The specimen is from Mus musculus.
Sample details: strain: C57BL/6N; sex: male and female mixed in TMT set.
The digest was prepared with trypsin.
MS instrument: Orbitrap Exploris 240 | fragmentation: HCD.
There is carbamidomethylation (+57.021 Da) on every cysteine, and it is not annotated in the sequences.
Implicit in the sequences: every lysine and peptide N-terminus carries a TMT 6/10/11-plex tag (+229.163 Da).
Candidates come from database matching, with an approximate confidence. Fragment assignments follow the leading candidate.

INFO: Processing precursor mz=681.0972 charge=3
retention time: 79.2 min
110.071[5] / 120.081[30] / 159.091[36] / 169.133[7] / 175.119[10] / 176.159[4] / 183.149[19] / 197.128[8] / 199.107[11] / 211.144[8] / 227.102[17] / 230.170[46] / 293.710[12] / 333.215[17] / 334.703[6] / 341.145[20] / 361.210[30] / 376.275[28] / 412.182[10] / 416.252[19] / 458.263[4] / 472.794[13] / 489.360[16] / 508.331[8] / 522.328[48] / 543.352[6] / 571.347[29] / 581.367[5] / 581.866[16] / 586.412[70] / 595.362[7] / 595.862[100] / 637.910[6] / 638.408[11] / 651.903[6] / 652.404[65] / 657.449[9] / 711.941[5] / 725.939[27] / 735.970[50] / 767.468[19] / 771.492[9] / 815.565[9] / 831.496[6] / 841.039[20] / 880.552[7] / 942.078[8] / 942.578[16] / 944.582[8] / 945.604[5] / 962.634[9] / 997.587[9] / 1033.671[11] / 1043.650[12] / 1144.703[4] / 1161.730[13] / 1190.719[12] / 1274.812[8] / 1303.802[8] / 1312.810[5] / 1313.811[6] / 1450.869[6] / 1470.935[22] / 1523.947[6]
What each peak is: 175.119 y1, 815.565 y5, 962.634 y6, 1033.671 y7, 1161.730 y8, 581.367 y8^2+, 1274.812 y9, 637.910 y9^2+, 1470.935 y11, 735.970 y11^2+, 841.039 y13^2+, 361.210 b1, 458.263 b2, 571.347 b3, 767.468 b5, 880.552 b6, 945.604 y6-NH3, 1144.703 y8-NH3, 333.215 a1, 543.352 a3, 120.081 Imm-F, 230.170 cleaved tag
Top candidate: MPIPVIQAFGILKR
Confidence: confident
Modified residues: only the fixed ones | Elemental formula: C91[13C]8H167N21[15N]2O20S | Precursor error: +0.5 ppm | Matched intensity: 33% | Bonds covered: 9 of 13 | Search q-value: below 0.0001